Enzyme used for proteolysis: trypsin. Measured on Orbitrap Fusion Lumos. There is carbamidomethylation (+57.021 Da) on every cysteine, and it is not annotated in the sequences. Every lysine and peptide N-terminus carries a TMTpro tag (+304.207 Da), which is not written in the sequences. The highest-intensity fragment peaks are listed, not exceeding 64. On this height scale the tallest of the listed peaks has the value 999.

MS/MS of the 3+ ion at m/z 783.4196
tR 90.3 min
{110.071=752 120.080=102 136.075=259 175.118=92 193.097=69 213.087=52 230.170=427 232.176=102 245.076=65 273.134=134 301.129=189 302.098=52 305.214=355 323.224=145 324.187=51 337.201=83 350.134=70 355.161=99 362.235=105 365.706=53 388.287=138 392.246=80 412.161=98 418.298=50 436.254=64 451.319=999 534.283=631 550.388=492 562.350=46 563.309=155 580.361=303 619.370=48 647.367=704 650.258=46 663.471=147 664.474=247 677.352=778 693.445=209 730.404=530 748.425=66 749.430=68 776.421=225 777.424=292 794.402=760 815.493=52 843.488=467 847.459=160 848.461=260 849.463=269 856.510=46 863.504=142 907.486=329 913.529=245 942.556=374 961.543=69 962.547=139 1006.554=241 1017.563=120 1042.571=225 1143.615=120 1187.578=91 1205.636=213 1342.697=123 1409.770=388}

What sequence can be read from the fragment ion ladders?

The precursor at m/z 783.4196, charge 3+, has a neutral mass of 2347.237 Da.

The y ions, taken from the C-terminus, build up from water plus a proton (19.018):
y1 451.319: +432.301 = K(+304.21)
y2 580.361: +129.042 = E
y3 693.445: +113.084 = L/I
y4 856.510: +163.065 = Y
y5 913.529: +57.019 = G
y6 1042.571: +129.042 = E
y7 1205.636: +163.065 = Y
y8 1342.697: +137.061 = H
The whole peptide (MH+) lies 1005.55 above the last y ion, matching a gap that this step does not resolve

We read the b series from the N-terminus, starting from a proton (1.007):
b1 362.235: +361.228 = G with the terminal +304.21
b3 534.283: +172.048 = possibly D + G
b4 647.367: +113.084 = L/I
b5 794.402: +147.035 = M(+15.99)
b6 907.486: +113.084 = L/I
b7 1006.554: +99.068 = V
b8 1143.615: +137.061 = H

That gives G[172.048 Da]LM[Oxidation]LVHYEGYLEK; these steps do not settle the rest. Each L may be isoleucine.

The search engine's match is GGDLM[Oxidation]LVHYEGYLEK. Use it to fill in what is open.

GD accounts for the 172.048 gap (calc. 172.048).
Its calculated mass is 2347.238 Da, and the precursor gives 2347.237.

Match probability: 99%
Annotation: y1 451.32; b5 794.40; imm H 110.07; b4 647.37; b3 534.28; b5-64 730.40; b6-64 843.49; b7-64 942.56; whole tag 305.21; b6 907.49; y2 580.36; imm Y 136.08; y5 913.53; b7 1006.55; y6 1042.57; y7 1205.64; y3 693.45; internal HY 301.13; b8-18^2+ 563.31; internal HY-28 273.13; y8 1342.70; b8 1143.62; b1 362.24; internal YEG 350.13; a4 619.37; y2-18 562.35; y4 856.51